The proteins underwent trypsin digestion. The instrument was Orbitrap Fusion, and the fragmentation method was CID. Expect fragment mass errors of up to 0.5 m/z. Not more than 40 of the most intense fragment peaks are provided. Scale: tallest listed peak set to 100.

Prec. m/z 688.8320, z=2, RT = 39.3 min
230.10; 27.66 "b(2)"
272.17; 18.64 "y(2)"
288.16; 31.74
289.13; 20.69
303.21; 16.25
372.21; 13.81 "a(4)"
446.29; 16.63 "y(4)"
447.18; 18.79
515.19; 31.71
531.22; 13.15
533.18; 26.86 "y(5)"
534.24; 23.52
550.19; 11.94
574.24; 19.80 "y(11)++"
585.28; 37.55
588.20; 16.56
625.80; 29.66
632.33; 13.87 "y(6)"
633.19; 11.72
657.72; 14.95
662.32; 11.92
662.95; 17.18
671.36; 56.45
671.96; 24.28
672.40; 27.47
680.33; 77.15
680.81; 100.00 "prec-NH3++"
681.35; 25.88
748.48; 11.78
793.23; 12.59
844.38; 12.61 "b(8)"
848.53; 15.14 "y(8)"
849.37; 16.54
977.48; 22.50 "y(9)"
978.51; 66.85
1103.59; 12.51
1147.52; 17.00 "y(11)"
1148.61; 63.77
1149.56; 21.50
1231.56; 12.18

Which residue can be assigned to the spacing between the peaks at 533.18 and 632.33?
Gap of 99.15 observed, consistent with residue mass 99.07 for valine (V).

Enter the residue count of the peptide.
Length: 13 residues.

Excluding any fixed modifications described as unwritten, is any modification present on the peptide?
No, there is none to report.

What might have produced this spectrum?
TQGIETDVSSSPR (prob. 99%)

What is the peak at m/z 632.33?
m/z 632.33 is due to y(6), that is, the last 6 residues (VSSSPR), charge 1+.

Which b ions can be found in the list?
b2 and b8.